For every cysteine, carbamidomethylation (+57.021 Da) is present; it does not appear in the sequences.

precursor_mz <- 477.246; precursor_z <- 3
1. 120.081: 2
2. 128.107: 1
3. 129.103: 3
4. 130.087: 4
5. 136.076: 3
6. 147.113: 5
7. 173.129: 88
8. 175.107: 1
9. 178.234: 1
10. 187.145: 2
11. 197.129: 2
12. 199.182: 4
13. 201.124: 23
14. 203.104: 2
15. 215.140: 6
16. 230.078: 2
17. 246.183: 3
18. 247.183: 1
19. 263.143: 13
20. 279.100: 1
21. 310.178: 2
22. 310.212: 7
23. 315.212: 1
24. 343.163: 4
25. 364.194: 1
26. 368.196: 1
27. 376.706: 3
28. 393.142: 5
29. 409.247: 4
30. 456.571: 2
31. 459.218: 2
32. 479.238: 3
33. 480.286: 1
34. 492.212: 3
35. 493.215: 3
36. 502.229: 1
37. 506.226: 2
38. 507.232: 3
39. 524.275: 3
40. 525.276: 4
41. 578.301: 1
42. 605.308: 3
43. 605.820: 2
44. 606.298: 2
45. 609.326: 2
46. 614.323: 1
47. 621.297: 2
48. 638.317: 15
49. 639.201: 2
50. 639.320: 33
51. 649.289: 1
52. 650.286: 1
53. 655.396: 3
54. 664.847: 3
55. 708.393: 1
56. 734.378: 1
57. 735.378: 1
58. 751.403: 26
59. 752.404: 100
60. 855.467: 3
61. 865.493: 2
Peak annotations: y_1 +K = 147.11 | y_2 +Y = 310.18 | y_4 +GL = 480.29 | y_5 +E = 609.33 | y_6 +V = 708.39 | y_7 +F = 855.47 | y_10^2 +EDK = 614.32 | y_11^2 +T = 664.85 | b_2 +TT = 203.10 | y_1-H2O = 129.10 | y_1-NH3 = 130.09 | y_10-H2O^2 = 605.31 | a_2 = 175.11 | F immonium = 120.08 | Y immonium = 136.08
Candidate: TTEDKFVEGLYK
Confidence: 0.90
Modifications: none; Chemical formula: C65H100N14O22; Intensity explained: 9%; Backbone bonds with an ion: 8 of 11; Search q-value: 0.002; Protein match: Transthyretin (TTR, O46375); Protein's organism: Bos taurus; Precursor neutral mass: 1428.716 Da; Order not shown by the fragments: E3-K5, G9-L10

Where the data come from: The material is from Mus musculus. Experimental condition: strain: MIN6; material: small extracellular vesicles from beta cells. Digested with trypsin. Acquisition details: instrument Orbitrap Fusion Lumos, fragmentation HCD.